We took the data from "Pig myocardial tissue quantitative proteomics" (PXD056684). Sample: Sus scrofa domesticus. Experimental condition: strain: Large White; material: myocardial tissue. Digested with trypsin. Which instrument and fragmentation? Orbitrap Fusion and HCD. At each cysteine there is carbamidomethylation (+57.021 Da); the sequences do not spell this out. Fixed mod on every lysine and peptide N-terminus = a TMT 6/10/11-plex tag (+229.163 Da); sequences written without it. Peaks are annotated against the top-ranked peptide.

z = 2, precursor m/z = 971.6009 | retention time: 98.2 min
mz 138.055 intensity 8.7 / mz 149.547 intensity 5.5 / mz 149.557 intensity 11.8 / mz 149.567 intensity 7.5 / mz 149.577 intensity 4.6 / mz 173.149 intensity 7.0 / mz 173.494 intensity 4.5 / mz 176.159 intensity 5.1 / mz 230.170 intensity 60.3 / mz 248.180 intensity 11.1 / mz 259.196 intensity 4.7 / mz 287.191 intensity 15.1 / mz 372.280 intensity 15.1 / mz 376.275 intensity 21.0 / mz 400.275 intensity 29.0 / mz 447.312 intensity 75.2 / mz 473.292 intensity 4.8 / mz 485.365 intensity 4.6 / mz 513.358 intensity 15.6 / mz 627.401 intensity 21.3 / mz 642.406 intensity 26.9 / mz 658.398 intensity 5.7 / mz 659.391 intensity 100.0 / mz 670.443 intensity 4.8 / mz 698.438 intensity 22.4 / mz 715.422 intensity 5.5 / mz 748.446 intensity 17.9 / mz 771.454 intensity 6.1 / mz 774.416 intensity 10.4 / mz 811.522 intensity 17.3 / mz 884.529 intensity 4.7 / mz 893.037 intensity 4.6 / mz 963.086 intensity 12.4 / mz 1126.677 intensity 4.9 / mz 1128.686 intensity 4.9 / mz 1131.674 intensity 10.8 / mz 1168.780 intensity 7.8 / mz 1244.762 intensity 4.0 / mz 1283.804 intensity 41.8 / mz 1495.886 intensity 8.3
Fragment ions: 376.275 is y1; 447.312 is y2; 659.391 is y4; 774.416 is y5; 1131.674 is y6; 1244.762 is y7; 658.398 is y8^2; 715.422 is y9^2; 287.191 is b1; 400.275 is b2; 513.358 is b3; 627.401 is b4; 698.438 is b5; 811.522 is b6; 1168.780 is b7; 1283.804 is b8; 642.406 is b8^2; 1495.886 is b10; 748.446 is b10^2; 259.196 is a1; 372.280 is a2; 485.365 is a3; 670.443 is a5; 963.086 is p-NH3^2; 473.292 is internal KD; 230.170 is whole tag
ID: GIINAIKDPDAK - almost certain
Chemical formula: C79[13C]12H155N18[15N]3O24
Matched intensity: 86%
Residues the ladder does not order: P9-D10